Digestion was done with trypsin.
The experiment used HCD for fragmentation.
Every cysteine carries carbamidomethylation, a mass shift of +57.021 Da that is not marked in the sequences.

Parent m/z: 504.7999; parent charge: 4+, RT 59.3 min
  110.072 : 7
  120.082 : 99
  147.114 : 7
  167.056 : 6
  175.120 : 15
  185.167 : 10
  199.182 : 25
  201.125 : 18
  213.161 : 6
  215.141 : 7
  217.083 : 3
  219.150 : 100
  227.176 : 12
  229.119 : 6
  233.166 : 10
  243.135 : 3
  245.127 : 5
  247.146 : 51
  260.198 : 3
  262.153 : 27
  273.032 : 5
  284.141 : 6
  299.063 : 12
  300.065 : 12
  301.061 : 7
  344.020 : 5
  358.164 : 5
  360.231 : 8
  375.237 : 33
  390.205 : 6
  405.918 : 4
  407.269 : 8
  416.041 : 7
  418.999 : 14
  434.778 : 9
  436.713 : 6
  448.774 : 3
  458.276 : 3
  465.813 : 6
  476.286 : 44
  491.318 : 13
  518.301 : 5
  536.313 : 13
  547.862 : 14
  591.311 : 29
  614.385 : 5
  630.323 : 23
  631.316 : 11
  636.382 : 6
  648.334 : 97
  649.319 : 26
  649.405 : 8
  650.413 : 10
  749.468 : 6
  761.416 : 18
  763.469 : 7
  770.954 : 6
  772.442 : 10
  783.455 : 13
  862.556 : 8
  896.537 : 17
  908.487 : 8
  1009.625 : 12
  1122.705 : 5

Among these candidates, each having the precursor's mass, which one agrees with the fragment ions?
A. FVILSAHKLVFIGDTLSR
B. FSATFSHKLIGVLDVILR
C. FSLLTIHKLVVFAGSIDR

(A)
b and y ion matches: 15 for A, 1 for B and 1 for C.

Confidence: 0.99
Marked peaks:
219.150: a2
120.082: Imm-F
648.334: y6
247.146: b2
476.286: y4
375.237: y3
591.311: y5
262.153: y2
199.182: int(IL-CO)
630.323: y6-H2O
761.416: y7
201.125: int(LS)
896.537: b8
175.120: y1
1009.625: b9
227.176: int(IL)
631.316: y6-NH3
772.442: y14^2
185.167: int(VI-CO)
908.487: y8
360.231: b3
110.072: Imm-H
215.141: int(TL)
213.161: int(VI)
770.954: b14^2
245.127: y2-NH3
448.774: b8^2
458.276: y4-H2O
217.083: int(DT)